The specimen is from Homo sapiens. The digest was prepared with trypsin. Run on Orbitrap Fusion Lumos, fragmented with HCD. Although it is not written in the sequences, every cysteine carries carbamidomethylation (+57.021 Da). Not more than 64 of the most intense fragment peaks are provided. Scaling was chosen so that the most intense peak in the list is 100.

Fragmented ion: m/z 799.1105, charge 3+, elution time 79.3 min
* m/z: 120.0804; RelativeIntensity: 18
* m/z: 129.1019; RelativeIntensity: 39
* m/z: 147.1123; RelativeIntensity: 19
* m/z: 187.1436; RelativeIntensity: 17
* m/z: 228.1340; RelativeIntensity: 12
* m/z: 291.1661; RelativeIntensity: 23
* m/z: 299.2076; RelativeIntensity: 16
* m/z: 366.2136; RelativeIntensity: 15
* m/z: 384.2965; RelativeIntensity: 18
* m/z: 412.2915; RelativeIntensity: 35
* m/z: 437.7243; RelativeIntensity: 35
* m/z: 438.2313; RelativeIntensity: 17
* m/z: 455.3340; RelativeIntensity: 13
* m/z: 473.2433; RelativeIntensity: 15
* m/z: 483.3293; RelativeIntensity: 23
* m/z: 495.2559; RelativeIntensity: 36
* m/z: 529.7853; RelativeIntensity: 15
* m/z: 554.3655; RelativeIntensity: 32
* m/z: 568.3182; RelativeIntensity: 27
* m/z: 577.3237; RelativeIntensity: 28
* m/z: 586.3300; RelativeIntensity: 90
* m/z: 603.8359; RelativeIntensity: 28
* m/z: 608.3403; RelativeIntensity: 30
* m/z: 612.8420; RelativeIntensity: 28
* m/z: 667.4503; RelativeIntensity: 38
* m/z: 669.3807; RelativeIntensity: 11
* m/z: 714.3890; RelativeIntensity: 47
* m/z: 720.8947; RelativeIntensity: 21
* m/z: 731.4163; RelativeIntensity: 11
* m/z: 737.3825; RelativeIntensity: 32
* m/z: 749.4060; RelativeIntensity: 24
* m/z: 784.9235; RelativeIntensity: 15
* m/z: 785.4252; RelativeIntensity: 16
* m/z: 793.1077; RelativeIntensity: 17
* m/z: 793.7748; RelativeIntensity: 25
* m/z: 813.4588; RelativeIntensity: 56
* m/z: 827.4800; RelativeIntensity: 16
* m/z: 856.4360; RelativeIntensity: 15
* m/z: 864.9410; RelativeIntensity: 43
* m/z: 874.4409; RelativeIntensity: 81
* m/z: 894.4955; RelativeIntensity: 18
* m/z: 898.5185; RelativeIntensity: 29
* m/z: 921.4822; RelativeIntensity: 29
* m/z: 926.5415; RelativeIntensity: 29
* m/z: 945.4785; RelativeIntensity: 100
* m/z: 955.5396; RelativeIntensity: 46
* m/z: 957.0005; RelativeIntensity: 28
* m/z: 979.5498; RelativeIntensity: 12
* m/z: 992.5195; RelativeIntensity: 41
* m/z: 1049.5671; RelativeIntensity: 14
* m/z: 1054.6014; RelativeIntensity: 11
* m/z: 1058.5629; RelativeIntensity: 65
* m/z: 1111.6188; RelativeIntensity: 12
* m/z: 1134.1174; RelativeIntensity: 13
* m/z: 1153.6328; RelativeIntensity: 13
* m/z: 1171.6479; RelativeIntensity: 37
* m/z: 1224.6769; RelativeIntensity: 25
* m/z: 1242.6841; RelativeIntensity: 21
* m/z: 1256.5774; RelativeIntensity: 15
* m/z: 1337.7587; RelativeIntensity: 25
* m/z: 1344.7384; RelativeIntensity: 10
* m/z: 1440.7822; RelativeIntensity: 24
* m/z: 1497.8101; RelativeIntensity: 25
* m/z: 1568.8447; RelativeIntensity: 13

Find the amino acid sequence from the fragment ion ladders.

Precursor neutral mass is 2394.310 Da (m/z 799.1105, charge state 3+).

y series read C-terminus first; origin at water plus a proton (19.018):
y1 147.1123: +128.0945 = K
y3 291.1661: +144.0538 = perhaps G + S (order unknown)
y4 438.2313: +147.0652 = F
y5 495.2559: +57.0246 = G
y6 608.3403: +113.0844 = L/I
y7 737.3825: +129.0422 = E
y8 874.4409: +137.0584 = H
y9 945.4785: +71.0376 = A
y10 1058.5629: +113.0844 = L/I
y11 1171.6479: +113.0850 = L/I
y12 1242.6841: +71.0362 = A
y14 1440.7822: +198.0981 = perhaps P + T (order unknown)
y15 1497.8101: +57.0279 = G
y16 1568.8447: +71.0346 = A
What remains between the final y ion and the whole peptide (MH+)? 826.47 = a gap, left open

The b-ion series, read from the N-terminus, with a start of 1.007 (one proton):
b 299.2076: +298.2003 = a gap, left open
b 412.2915: +113.0839 = L/I
b 483.3293: +71.0378 = A
b 554.3655: +71.0362 = A
b 667.4503: +113.0848 = L/I
b 827.4800: +160.0297 = C(+57.02)
b 898.5185: +71.0385 = A
b 955.5396: +57.0211 = G
b 1153.6328: +198.0932 = perhaps P + T (order unknown)
b 1224.6769: +71.0441 = A
b 1337.7587: +113.0818 = L/I

Result: [298.2003 Da]LAALCAG[198.0932 Da]ALLAHELGF[144.0538 Da]K, incomplete where a mass is shown. Leu and Ile weigh the same, so both are written L.

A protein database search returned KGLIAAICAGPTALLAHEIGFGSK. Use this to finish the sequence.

298.2003 = KGL (calculated 298.200)
198.0932 = PT (calculated 198.100)
144.0538 = GS (calculated 144.053)
Peptide mass: 2394.309 Da (calculated).

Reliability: very high
Peak annotations: {"Imm-F": 120.0804, "y1-H2O": 129.1019, "y1": 147.1123, "y3": 291.1661, "b3": 299.2076, "a4": 384.2965, "b4": 412.2915, "y8 2+": 437.7243, "y4": 438.2313, "a5": 455.3340, "y9 2+": 473.2433, "b5": 483.3293, "y5": 495.2559, "y10 2+": 529.7853, "b6": 554.3655, "b12-H2O 2+": 568.3182, "b12 2+": 577.3237, "y11 2+": 586.3300, "b13-H2O 2+": 603.8359, "y6": 608.3403, "b13 2+": 612.8420, "b7": 667.4503, "b14 2+": 669.3807, "y14 2+": 720.8947, "y7": 737.3825, "y15 2+": 749.4060, "y16 2+": 784.9235, "y16 2+ 13C": 785.4252, "p-H2O 3+": 793.1077, "b8": 827.4800, "y8-H2O": 856.4360, "y17 2+": 864.9410, "y8": 874.4409, "b18 2+": 894.4955, "b9": 898.5185, "y18 2+": 921.4822, "y9": 945.4785, "b10": 955.5396, "y19 2+": 957.0005, "b20 2+": 979.5498, "y20 2+": 992.5195, "y10": 1058.5629, "y23 2+": 1134.1174, "b12": 1153.6328, "y11": 1171.6479, "b13": 1224.6769, "y12": 1242.6841, "b14": 1337.7587, "y14": 1440.7822, "y15": 1497.8101, "y16": 1568.8447}